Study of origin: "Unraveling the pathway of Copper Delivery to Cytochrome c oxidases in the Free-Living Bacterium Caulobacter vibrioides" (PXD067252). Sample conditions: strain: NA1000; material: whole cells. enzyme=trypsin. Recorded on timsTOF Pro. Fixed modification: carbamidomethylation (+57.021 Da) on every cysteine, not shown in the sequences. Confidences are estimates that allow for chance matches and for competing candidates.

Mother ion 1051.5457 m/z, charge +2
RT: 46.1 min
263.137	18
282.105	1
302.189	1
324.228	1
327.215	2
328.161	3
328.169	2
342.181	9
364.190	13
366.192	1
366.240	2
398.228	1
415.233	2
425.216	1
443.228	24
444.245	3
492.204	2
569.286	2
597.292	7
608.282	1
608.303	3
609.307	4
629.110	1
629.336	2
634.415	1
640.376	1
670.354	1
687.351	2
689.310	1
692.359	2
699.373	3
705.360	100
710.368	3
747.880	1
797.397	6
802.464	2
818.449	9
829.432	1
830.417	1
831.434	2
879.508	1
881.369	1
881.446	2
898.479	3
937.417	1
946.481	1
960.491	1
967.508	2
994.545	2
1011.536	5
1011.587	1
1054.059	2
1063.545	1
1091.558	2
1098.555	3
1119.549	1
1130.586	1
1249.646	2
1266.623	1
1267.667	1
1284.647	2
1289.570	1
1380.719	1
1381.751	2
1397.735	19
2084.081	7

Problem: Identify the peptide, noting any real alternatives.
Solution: SPDSPILSTLSWIPPFTPF
Probability correct: 0.99
Other contenders: -

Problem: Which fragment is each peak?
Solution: y_2 at 263.137 | b_3-H2O at 282.105 | internal PIL at 324.228 | internal PPF at 342.181 | y_3 at 364.190 | internal PPFT at 443.228 | b_6 at 597.292 | y_5 at 608.303 | y_6-H2O at 687.351 | b_7-H2O at 692.359 | y_6 at 705.360 | b_7 at 710.368 | b_8 at 797.397 | y_7 at 818.449 | b_10 at 1011.536 | y_9 at 1091.558 | b_11 at 1098.555 | b_12-H2O at 1266.623 | b_12 at 1284.647 | b_13 at 1397.735

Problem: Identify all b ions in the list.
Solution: b6, b7, b8, b10, b11, b12 and b13.

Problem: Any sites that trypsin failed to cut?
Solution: There are none.